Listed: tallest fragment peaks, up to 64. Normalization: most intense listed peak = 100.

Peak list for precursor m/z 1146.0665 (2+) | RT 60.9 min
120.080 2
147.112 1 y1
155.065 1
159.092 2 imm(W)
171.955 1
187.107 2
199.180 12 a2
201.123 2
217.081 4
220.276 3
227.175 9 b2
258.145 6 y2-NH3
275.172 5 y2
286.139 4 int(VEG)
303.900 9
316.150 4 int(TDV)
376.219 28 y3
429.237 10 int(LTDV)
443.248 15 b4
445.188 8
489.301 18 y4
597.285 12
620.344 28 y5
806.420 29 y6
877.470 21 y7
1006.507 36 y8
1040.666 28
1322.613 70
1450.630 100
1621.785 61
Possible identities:
  LLTDVEGLEWEEAWMITQK: 99%
PTMs: none
Molecular formula: C104H159N23O33S
Precursor error: -0.3 ppm
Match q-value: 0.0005
From protein: Alpha-1,4 glucan phosphorylase (PPAR00522_LOCUS10682, A0A7S0V133)
Position in protein: 385-403
Residues the ladder does not order: T3-D4, V5-E11

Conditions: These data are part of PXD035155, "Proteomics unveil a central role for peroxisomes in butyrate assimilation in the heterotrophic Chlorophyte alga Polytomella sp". In terms of species, the sample is from Polytomella sp. SAG 198.80. Sample conditions: strain: SAG 198.80; material: cells; medium: HAP medium with acetate (1 gC/L); time: exponential growth phase. Proteins were subjected to digestion with trypsin. These spectra were measured on Q Exactive HF.